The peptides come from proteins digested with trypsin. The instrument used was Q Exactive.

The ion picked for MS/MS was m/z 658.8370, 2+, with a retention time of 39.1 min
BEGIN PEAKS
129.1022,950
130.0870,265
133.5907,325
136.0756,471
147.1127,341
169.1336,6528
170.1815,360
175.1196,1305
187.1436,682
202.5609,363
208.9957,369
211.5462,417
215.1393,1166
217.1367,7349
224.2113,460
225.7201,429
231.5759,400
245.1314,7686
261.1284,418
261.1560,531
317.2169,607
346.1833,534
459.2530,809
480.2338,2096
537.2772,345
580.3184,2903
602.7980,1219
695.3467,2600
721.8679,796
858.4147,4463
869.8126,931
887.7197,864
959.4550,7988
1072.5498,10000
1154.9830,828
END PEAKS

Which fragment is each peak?
136.0756 (Imm-Y), 175.1196 (y1), 187.1436 (int. LT-CO), 215.1393 (int. LT), 217.1367 (a2), 245.1314 (b2), 480.2338 (y7++), 580.3184 (y4), 695.3467 (y5), 858.4147 (y6), 959.4550 (y7), 1072.5498 (y8)

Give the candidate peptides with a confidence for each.
1) LMLTYDYNKR (very strong)

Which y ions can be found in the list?
y1, y4, y5, y6, y7 and y8.

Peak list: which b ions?
b2.

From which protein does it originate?
Calcium-dependent protein kinase 1 (CDPK1, P62344), residues 304 to 313.